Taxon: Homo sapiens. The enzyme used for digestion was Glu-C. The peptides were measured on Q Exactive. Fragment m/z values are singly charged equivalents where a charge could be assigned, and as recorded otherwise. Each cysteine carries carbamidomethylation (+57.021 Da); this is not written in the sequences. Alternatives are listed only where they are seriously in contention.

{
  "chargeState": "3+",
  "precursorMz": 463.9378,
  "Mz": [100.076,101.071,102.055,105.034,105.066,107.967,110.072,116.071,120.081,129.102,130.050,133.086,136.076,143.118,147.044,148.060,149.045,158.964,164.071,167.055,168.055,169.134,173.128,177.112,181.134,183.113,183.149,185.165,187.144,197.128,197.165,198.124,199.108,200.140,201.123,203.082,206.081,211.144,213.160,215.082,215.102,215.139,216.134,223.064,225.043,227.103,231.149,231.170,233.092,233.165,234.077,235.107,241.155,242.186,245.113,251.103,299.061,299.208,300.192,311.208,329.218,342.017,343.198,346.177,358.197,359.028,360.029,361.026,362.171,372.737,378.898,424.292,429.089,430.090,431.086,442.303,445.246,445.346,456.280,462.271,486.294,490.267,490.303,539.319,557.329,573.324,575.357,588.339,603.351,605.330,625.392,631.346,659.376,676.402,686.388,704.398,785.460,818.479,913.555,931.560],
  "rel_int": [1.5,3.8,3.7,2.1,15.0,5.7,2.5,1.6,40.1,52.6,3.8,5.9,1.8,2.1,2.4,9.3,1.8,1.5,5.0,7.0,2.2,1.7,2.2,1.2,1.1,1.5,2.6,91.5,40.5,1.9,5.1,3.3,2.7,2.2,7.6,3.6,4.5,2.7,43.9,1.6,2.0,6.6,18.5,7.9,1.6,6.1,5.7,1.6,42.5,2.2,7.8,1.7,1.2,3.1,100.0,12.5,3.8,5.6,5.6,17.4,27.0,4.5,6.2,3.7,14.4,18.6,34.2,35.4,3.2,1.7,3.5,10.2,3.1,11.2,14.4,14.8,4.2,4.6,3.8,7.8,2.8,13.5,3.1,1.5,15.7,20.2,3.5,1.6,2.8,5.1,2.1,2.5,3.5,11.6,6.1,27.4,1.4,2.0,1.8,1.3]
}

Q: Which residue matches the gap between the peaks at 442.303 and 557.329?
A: The spacing comes out at 115.026. That corresponds to aspartate (D), residue mass 115.027.

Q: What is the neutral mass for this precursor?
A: 1388.792 Da, obtained as 3 × (m/z − 1.00728).

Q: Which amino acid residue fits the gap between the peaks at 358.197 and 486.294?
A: The spacing of 128.097 matches lysine (K), whose residue mass is 128.095.

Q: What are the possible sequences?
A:
- TLKVDFLSKLPE | very strong, 99%

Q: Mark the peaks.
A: 148.06: y1, 245.11: y2, 358.20: y3, 486.29: y4, 573.32: y5, 588.34: y10^2+, 215.14: b2, 442.30: b4, 557.33: b5, 704.40: b6, 130.05: y1-H2O, 227.10: y2-H2O, 197.13: b2-H2O, 424.29: b4-H2O, 539.32: b5-H2O, 686.39: b6-H2O, 187.14: a2, 676.40: a6, 311.21: internal LSK-H2O, 329.22: internal LSK, 343.20: internal KVD, 362.17: internal VDF, 456.28: internal LKVD, 490.27: internal KVDF, 102.06: imm. E, 120.08: imm. F